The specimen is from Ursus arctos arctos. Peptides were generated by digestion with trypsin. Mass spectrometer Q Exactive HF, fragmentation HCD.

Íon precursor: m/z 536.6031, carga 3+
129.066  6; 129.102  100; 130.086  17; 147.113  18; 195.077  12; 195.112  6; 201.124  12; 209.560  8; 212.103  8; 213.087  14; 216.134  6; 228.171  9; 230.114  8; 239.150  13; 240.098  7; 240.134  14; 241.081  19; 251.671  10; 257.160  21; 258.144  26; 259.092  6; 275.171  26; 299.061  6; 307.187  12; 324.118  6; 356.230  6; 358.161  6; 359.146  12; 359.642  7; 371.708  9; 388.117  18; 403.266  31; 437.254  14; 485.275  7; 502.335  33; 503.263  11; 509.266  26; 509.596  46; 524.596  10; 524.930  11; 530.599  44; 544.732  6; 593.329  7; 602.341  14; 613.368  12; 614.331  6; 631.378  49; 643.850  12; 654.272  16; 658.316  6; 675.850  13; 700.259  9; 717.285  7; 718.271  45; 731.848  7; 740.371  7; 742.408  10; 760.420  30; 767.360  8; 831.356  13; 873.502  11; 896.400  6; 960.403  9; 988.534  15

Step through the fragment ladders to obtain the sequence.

In neutral form, the 3+ precursor at m/z 536.6031 has a mass of 1606.787 Da.

Beginning at water plus a proton (19.018), read the y ions from the C-terminus:
y1 147.113: +128.095 = K
y2 275.171: +128.058 = Q
y3 403.266: +128.095 = K
y4 502.335: +99.069 = V
y5 631.378: +129.043 = E
y6 760.420: +129.042 = E
y7 873.502: +113.082 = L/I
y8 988.534: +115.032 = D
Difference between MH+ and the last y ion: 619.26 = an unread stretch

Result: [619.26 Da]DLEEVKQK, incomplete where a mass is shown. Mass does not tell L from I, so L stands for either.

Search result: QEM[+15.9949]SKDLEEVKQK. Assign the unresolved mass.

QEM[+15.9949]SK accounts for the 619.26 gap (calc. 619.264).
The whole peptide comes to 1606.787 Da, against 1606.787 measured.

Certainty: confident, 99%
Assignments: 129.102 -> y1-H2O, 130.086 -> y1-NH3, 147.113 -> y1, 216.134 -> SK internal, 228.171 -> VK internal, 230.114 -> a2, 240.098 -> b2-H2O, 241.081 -> b2-NH3, 251.671 -> y4^2, 257.160 -> y2-H2O, 258.144 -> y2-NH3, 259.092 -> EE internal, 275.171 -> y2, 307.187 -> y5-H2O^2, 356.230 -> VKQ internal, 358.161 -> DLE internal, 359.146 -> b6-H2O^2, 359.642 -> b6-NH3^2, 371.708 -> y6-H2O^2, 388.117 -> b3-NH3, 403.266 -> y3, 437.254 -> y7^2, 485.275 -> EVKQ internal, 502.335 -> y4, 530.599 -> parent-H2O^3, 544.732 -> b9-H2O^2, 593.329 -> y10-H2O^2, 613.368 -> y5-H2O, 631.378 -> y5, 643.850 -> y11-CH4SO^2, 658.316 -> b11-H2O^2, 675.850 -> y11^2, 717.285 -> b6-H2O, 718.271 -> b6-NH3, 740.371 -> y12^2, 742.408 -> y6-H2O, 760.420 -> y6, 831.356 -> b7-NH3, 873.502 -> y7, 960.403 -> b8-NH3, 988.534 -> y8